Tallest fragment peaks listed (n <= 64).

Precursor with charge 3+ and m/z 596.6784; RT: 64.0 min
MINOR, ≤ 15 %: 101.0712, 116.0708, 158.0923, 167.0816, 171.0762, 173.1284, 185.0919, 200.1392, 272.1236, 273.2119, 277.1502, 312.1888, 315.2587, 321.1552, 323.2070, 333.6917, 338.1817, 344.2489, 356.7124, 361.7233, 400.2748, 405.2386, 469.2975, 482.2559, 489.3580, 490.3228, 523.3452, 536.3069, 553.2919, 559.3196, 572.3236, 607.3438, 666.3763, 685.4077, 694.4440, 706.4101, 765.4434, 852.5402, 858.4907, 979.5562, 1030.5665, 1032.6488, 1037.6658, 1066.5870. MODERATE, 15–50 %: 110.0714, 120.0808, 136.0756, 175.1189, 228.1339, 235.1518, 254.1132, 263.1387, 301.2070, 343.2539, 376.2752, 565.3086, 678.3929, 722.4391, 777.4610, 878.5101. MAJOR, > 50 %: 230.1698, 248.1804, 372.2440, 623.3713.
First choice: [TMT6plex]-AAPPGVSTTVLNIYR (firm)
Molecular formula: C78[13C]4H135N20[15N]O23 | Theoretical neutral mass: 1787.0144 Da | Precursor mass error: -0.6 ppm | Matched intensity: 51% | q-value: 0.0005 | Measured neutral mass: 1787.013 Da | Cleavage: one end was not made by the enzyme | Order not shown by the fragments: P4-G5, N12-I13
Ion assignments: [(136.0756, "imm Y"), (158.0923, "y1-NH3+"), (175.1189, "y1+"), (200.1392, "int. LN-CO"), (228.1339, "int. LN"), (230.1698, "intact tag"), (273.2119, "a1+"), (301.2070, "b1+"), (321.1552, "y2-NH3+"), (338.1817, "y2+"), (344.2489, "a2+"), (372.2440, "b2+"), (469.2975, "b3+"), (565.3086, "y4+"), (623.3713, "b5+"), (678.3929, "y5+"), (694.4440, "a6+"), (722.4391, "b6+"), (777.4610, "y6+"), (878.5101, "y7+"), (979.5562, "y8+"), (1066.5870, "y9+")]

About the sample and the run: Taxonomy: Oreochromis niloticus niloticus. Tissue lysis in urea/SDS, reduction, alkylation, trypsin digestion, TMT labelling, pooling, high-pH reversed-phase fractionation, then nanoLC C18 with Q Exactive MS/MS (m/z 350-1300). The sample: fraction: 10. The enzyme used for digestion was trypsin. These are HCD spectra acquired on Q Exactive.